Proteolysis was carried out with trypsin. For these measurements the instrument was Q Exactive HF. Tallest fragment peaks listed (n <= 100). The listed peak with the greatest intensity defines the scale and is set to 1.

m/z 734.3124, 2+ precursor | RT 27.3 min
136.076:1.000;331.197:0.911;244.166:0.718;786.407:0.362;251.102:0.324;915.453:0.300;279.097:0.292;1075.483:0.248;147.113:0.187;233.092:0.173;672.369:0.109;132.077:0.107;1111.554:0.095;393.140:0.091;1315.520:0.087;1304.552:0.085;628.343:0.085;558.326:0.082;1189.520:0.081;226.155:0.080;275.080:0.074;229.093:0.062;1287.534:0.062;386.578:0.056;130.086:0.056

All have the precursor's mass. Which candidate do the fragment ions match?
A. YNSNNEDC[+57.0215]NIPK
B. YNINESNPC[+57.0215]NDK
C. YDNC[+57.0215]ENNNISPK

The answer is C, YDNC[+57.0215]ENNNISPK. Matched b and y ions by option: 3 for A, 2 for B and 12 for C.

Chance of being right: 99%
Matched peaks: 136.076 imm Y, 331.197 y3, 244.166 y2, 786.407 y7, 251.102 a2, 915.453 y8, 279.097 b2, 1075.483 y9, 147.113 y1, 672.369 y6, 393.140 b3, 1304.552 y11, 558.326 y5, 1189.520 y10, 226.155 y2-H2O, 275.080 int. NC[+57.0215], 229.093 int. NN, 1287.534 y11-NH3, 130.086 y1-NH3